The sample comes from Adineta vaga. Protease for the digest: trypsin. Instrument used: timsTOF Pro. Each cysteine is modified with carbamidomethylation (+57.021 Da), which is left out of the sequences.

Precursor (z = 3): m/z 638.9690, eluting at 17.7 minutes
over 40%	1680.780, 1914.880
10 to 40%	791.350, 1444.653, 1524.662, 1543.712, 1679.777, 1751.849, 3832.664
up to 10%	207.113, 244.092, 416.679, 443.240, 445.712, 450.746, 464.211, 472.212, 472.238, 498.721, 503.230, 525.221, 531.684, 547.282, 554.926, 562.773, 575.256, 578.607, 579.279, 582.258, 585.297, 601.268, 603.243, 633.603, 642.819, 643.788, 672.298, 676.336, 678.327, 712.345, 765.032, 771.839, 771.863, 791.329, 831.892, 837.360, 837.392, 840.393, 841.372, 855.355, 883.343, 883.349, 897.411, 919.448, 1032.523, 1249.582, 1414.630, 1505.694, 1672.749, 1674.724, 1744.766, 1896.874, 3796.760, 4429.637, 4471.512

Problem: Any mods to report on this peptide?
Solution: No, none.

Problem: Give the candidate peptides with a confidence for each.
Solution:
- YAHVCDHLKDEETAAR, very strong, 99%

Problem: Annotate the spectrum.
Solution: {"1914.88": "precursor", "1680.78": "y14", "1543.71": "y13", "791.35": "y7", "1444.65": "y12", "547.28": "y5", "919.45": "y8", "585.30": "y10²⁺", "676.34": "y6", "883.35": "b7", "562.77": "b9²⁺", "855.36": "a7", "642.82": "y11²⁺", "791.33": "b13-NH3²⁺", "207.11": "a2", "831.89": "y14-H2O²⁺", "1032.52": "y9", "498.72": "b8²⁺"}

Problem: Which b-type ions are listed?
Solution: b7, b8 and b9.